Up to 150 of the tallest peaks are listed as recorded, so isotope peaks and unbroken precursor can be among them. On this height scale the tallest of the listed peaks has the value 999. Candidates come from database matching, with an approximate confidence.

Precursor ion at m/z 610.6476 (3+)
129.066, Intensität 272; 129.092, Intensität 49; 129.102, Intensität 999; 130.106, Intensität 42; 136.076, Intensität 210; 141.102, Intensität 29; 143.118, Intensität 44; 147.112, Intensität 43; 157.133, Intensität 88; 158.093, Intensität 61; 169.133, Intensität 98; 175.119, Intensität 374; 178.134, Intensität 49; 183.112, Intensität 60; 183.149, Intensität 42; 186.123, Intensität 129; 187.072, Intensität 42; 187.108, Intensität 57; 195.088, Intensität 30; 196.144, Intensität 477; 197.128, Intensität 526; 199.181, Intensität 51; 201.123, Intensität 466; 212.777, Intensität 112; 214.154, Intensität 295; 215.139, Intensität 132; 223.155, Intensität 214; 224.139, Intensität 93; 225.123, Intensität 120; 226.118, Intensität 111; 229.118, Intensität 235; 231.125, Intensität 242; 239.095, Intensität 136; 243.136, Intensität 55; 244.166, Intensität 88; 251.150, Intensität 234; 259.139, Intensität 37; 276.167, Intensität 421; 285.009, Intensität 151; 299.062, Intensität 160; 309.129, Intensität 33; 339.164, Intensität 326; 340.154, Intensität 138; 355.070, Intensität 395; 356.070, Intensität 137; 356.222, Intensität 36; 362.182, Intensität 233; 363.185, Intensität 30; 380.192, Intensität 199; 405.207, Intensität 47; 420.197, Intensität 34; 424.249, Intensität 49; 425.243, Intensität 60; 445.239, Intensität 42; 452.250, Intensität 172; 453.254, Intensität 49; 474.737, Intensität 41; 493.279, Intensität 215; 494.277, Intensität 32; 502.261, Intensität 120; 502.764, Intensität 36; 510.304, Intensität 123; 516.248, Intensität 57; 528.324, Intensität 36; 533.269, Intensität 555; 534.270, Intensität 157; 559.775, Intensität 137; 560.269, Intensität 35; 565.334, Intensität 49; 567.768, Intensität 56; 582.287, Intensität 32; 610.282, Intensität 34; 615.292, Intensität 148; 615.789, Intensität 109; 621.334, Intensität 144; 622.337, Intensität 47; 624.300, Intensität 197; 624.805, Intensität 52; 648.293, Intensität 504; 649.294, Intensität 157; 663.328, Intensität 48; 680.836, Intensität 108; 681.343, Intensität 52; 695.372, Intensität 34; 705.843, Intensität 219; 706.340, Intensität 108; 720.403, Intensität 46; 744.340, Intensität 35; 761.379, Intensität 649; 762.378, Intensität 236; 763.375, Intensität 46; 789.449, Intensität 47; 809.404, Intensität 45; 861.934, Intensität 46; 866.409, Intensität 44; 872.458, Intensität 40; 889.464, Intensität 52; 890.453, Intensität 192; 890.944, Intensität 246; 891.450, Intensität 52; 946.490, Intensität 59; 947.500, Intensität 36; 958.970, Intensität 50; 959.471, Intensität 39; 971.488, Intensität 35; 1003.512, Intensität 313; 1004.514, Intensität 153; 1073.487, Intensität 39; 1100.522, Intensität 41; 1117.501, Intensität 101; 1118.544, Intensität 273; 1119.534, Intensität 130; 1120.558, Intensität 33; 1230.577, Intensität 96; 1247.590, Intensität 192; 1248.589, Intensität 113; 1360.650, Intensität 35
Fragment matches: y1-17 158.093; y1 175.119; int. GK 186.123; int. ID-28 201.123; a2 214.154; int. IE-28 215.139; b2-18 224.139; b2-17 225.123; int. ID 229.118; int. IE 243.136; y2-17 259.139; y2 276.167; b3-18 339.164; b3-17 340.154; y3 405.207; y7^2+ 445.239; b4-18 452.250; b4-18 13C 453.254; y9^2+ 502.261; y9^2+ 13C 502.764; y4-17 516.248; y4 533.269; y4 13C 534.270; y10^2+ 559.775; b5-18 565.334; y11-18^2+ 615.292; y11-18^2+ 13C 615.789; y11^2+ 624.300; y11^2+ 13C 624.805; y5 648.293; y5 13C 649.294; y12^2+ 680.836; y12^2+ 13C 681.343; y6-17 744.340; y6 761.379; y6 13C 762.378; y6 13C2 763.375; b7-18 809.404; y7-17 872.458; y7 889.464; y8 946.490; y8 13C 947.500; y9 1003.512; y9 13C 1004.514; y10-18 1100.522; y10 1118.544; y11-17 1230.577; y11 1247.590; y11 13C 1248.589; y12 1360.650
Possible sequences:
1. QIDIIEDGGKIDQETR: very strong, 99%
Modified residues: none
Elemental formula: C76H128N22O30
Monoisotopic mass: 1828.9167 Da
Error: +2.3 ppm
Bond coverage: 12 of 15
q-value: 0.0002
Protein: Aspartyl/glutamyl-tRNA(Asn/Gln) amidotransferase subunit B (gatB, A0A1I7N123)
Residues: 252-267
Precursor neutral mass: 1828.921 Da

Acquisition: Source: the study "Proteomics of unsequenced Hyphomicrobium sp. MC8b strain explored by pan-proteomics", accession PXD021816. Material from Hyphomicrobium sp. MC8b was analysed. Sample details: strain: MC8b; material: cells; medium: mineral minimal medium; time: exponential phase; genome: PRJEB40967. The digestion used trypsin. For these measurements the instrument was Q Exactive HF.